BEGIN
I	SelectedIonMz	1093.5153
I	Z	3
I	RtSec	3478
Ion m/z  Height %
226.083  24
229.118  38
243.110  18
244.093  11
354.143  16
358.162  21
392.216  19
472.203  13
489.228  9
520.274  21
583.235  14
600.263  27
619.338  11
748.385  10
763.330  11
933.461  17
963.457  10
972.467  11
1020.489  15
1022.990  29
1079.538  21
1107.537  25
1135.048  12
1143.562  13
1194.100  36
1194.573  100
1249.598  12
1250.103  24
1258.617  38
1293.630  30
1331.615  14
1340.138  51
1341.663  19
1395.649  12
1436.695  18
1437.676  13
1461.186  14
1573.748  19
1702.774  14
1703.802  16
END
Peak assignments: 392.216: y4; 520.274: y5 +Q; 619.338: y6 +V; 748.385: y7 +E; 933.461: y9 +GQ; 1020.489: y10 +S; 1107.537: y11 +S; 1194.573: y12 +S; 1293.630: y13 +V; 1436.695: y14 +E(+14.02); 1573.748: y15 +H; 1702.774: y16 +E; 972.467: y18(2+) +QI; 1022.990: y19(2+) +T; 1079.538: y20(2+) +I; 1143.562: y21(2+) +Q; 1194.100: y22(2+) +T; 1258.617: y23(2+) +E; 1340.138: y24(2+) +Y; 1461.186: y26(2+) +NQ; 229.118: b2 +DI; 358.162: b3 +E; 472.203: b4 +N; 600.263: b5 +Q; 763.330: b6 +Y; 963.457: y18-H2O(2+); 1135.048: y21-NH3(2+); 1249.598: y23-H2O(2+); 1250.103: y23-NH3(2+); 1331.615: y24-NH3(2+); 1395.649: y25-NH3(2+); 583.235: b5-NH3; 226.083: internal EN-H2O; 243.110: internal NQ; 244.093: internal EN
Leading candidate: DIENQYETQITQIEHE(+14.02)VSSSGQEVQSSAK
ID confidence: probable, 85%
Competing matches: other [unlikely, 15%]
Mods: methylation on E16
Elemental formula: C136H216N38O56
Theoretical neutral mass: 3277.5222 Da
Mass error: +0.6 ppm
Backbone bonds with an ion: 22 of 28
Neutral mass: 3277.524 Da
Residues whose order the peaks leave open: D1-I2, Q12-I13, G21-Q22, S26-K29

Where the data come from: Sample conditions: organism: biofilm bacterial community (Sphingomonas, Caulobacter, Acidovorax); material: biofilm scraped from pool wall; setting: storage pool for radioactive materials in a nuclear facility. Digestion protease: trypsin. Instrument of acquisition: Q Exactive HF.